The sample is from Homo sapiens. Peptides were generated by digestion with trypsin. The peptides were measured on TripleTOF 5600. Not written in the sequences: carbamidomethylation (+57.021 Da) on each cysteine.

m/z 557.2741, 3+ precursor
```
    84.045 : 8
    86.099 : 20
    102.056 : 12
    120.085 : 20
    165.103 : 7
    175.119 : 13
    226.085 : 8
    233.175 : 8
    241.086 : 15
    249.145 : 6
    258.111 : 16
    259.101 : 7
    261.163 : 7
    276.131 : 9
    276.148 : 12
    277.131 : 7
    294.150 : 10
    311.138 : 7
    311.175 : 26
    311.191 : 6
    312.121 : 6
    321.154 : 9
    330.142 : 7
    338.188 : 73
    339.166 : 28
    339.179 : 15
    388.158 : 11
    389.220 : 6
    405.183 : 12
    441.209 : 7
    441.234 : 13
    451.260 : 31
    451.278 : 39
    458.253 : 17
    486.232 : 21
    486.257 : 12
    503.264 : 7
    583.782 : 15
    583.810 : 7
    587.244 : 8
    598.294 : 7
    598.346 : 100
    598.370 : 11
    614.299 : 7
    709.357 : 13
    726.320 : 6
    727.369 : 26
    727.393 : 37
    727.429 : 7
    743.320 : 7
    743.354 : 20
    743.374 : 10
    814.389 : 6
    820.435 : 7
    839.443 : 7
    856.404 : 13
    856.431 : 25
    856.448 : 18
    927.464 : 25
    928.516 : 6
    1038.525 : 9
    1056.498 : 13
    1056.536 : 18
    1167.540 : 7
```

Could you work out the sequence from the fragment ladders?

Precursor m/z 557.2741 at 3+ works out to 1668.800 Da neutral mass.

We read the y series from the C-terminus, starting from water plus a proton (19.018):
y1 175.119: +156.101 = R
y2 338.188: +163.069 = Y
y3 451.260: +113.072 = L/I
y4 598.346: +147.086 = F
y6 856.431: +258.085 = a mass that would fit E + E
y7 927.464: +71.033 = A
y8 1056.498: +129.034 = E
From the last y ion up to MH+: 613.31 = residues left unassigned

b series | from N-terminus | start H+ (1.007):
b? 226.085: +225.078 = residues left unassigned
b? 339.166: +113.081 = L/I
b? 486.232: +147.066 = F
b? 614.299: +128.067 = Q
b? 743.354: +129.055 = E
b? 814.389: +71.035 = A

From these steps alone: <225.078>LFQEA<258.085>FLYR. L stands for leucine or isoleucine, which have the same mass.

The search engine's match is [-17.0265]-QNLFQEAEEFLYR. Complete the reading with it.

225.078: [-17.0265]-QN, 225.075 by calculation
258.085: EE, 258.085 by calculation
Total: 1668.778 Da calculated, 1668.800 Da from the precursor.

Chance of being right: 99%
Fragment matches: 598.346 y4, 338.188 y2, 451.260 y3, 339.166 b3, 311.175 a3, 727.369 y5, 856.431 y6, 927.464 y7, 486.232 b4, 120.085 imm F, 86.099 imm L/I, 743.354 b6, 258.111 internal QE, 583.782 y9-H2O++, 175.119 y1, 709.357 y5-H2O, 1056.498 y8, 405.183 internal FQE, 102.056 imm E, 321.154 b3-H2O, 84.045 a1, 226.085 b2, 1167.540 y9-NH3, 261.163 internal LF, 614.299 b5, 503.264 internal NLFQ, 814.389 b7, 726.320 b6-NH3, 389.220 internal LFQ